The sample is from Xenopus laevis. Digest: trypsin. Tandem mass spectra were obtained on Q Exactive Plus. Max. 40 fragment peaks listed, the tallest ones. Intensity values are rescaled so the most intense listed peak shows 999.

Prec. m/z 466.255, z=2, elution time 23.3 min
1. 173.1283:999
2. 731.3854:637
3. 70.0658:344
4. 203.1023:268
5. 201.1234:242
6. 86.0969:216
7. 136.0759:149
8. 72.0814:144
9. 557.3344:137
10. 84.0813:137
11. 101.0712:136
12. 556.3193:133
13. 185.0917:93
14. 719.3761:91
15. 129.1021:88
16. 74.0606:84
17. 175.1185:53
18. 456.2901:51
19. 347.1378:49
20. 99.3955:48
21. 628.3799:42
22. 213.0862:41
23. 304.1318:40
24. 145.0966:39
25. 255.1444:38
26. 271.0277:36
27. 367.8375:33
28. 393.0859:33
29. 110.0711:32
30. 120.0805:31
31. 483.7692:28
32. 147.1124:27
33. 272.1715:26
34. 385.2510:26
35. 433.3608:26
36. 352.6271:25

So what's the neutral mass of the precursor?
M = (m/z − 1.00728) × 2 = 930.495 Da.

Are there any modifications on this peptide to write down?
Nope.

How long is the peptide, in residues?
Length: 9 residues.

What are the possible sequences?
1. TVCATALPR (0.99)

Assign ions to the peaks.
70.0658 imm P | 72.0814 imm V | 74.0606 a1 | 86.0969 imm L/I | 173.1283 a2 | 175.1185 y1 | 201.1234 b2 | 255.1444 y2-NH3 | 272.1715 y2 | 304.1318 b3 | 347.1378 internal-CATA | 385.2510 y3 | 456.2901 y4 | 557.3344 y5 | 628.3799 y6 | 731.3854 y7

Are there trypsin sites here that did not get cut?
Count: 0.

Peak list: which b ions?
b2 and b3.

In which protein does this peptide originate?
T-complex protein 1 subunit theta (cct8.L, A0A8J0UAE2), residues 327 to 335 (other genes whose proteins hold it: 4).

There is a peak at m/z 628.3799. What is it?
The peak at m/z 628.3799 is the ion y6, which here means the last 6 residues (ATALPR), charge 1+.